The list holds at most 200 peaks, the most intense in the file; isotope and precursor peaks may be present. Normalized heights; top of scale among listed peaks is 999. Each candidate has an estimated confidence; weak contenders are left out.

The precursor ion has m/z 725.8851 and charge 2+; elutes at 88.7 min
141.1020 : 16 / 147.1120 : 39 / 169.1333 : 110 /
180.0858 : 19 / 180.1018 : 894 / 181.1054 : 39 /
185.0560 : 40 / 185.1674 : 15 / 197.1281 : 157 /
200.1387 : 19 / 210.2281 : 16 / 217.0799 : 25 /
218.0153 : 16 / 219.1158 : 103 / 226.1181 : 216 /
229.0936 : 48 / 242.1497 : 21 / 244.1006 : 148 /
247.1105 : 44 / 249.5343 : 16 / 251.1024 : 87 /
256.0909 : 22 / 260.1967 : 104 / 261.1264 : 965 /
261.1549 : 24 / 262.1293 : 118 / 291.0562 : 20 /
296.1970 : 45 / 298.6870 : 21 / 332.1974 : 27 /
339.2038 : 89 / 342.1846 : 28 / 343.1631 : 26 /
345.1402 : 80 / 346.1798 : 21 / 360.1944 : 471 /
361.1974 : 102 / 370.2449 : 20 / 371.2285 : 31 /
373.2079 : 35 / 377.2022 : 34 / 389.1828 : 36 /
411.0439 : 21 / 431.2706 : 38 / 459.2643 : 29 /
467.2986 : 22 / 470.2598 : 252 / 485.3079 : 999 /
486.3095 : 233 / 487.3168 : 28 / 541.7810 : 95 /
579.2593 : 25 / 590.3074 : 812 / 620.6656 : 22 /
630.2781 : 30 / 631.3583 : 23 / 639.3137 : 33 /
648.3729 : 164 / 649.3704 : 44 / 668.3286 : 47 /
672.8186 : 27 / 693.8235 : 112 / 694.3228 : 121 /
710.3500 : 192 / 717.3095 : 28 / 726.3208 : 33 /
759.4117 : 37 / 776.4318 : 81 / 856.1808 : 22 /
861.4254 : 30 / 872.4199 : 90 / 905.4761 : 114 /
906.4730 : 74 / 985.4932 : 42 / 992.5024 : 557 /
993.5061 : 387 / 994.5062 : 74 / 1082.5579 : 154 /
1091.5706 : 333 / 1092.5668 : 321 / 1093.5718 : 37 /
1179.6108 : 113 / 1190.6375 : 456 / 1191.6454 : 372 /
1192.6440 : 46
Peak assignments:
* 147.11 = y1 +K
* 260.20 = y2 +L
* 485.31 = y4 +PQ
* 648.37 = y5 +Y
* 776.43 = y6 +Q
* 905.48 = y7 +E
* 992.50 = y8 +S
* 1091.57 = y9 +V
* 1190.64 = y10 +V
* 261.13 = b2 +LM(ox)
* 360.19 = b3 +V
* 459.26 = b4 +V
* 370.24 = y3-H2O
* 371.23 = y3-NH3
* 467.30 = y4-H2O
* 759.41 = y6-NH3
* 197.13 = b2-CH4SO
* 296.20 = b3-CH4SO
* 342.18 = b3-H2O
* 332.20 = a3
* 431.27 = a4
* 217.08 = int SE
* 219.12 = int M(ox)V-CO
* 226.12 = int PQ
* 242.15 = int QL
* 247.11 = int M(ox)V
* 339.20 = int PQL
* 345.14 = int SEQ
* 346.18 = int M(ox)VV
* 389.18 = int QYP
* 262.13 = b2 iso1
* 361.20 = b3 iso1
* 486.31 = y4 iso1
* 487.32 = y4 iso2
* 649.37 = y5 iso1
* 906.47 = y7 iso1
* 993.51 = y8 iso1
* 994.51 = y8 iso2
* 1092.57 = y9 iso1
* 1093.57 = y9 iso2
* 1191.65 = y10 iso1
* 1192.64 = y10 iso2
Match: LM(ox)VVSEQYPQLK
Conf.: high, 99%
Other candidates: none close
Chemical formula: C65H107N15O20S
Monoisotopic mass: 1449.7538 Da
Error: +1.3 ppm
Intensity explained: 64%
Organism: Bdellovibrio bacteriovorus
Stretches of unproven order: L1-M2, P9-Q10
Likely interfering peptide: DSAPPLMEAAPPEK/2 at m/z 726.86, with y3 373.21, y4 470.26, y8 872.42, y10 1082.56, y11 1179.61

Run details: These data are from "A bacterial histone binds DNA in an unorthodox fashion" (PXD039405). Sample details: organism: Bdellovibrio bacteriovorus; material: cells; extract: whole cell extract; method: Q Exactive, HCD, 120 min gradient. Cleavage enzyme: trypsin. The spectra were recorded with HCD fragmentation.